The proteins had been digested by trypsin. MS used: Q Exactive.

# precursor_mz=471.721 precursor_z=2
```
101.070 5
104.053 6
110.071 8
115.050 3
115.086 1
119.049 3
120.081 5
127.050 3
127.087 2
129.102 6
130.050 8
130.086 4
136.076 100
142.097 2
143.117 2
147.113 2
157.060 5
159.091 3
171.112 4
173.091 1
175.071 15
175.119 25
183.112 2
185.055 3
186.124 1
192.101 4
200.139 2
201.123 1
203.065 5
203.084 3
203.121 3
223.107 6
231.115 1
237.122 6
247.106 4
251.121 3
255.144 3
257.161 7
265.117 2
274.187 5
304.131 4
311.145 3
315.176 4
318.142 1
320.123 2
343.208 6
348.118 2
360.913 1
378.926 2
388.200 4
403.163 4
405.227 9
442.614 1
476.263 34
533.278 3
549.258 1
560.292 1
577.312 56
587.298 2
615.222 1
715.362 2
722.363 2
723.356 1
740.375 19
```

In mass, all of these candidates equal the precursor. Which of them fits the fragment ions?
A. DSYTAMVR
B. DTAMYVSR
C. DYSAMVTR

A.

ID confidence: secure
Assigned peaks: 175.12 [y1], 274.19 [y2], 405.23 [y3], 476.26 [y4], 577.31 [y5], 740.38 [y6], 203.07 [b2], 257.16 [y2-NH3], 388.20 [y3-NH3], 722.36 [y6-H2O], 185.06 [b2-H2O], 348.12 [b3-H2O], 175.07 [a2], 173.09 [internal TA], 203.08 [internal AM], 203.12 [internal MV-CO], 231.12 [internal MV], 237.12 [internal YT-CO], 247.11 [internal YT-H2O], 265.12 [internal YT], 304.13 [internal TAM], 104.05 [imm(M)], 136.08 [imm(Y)]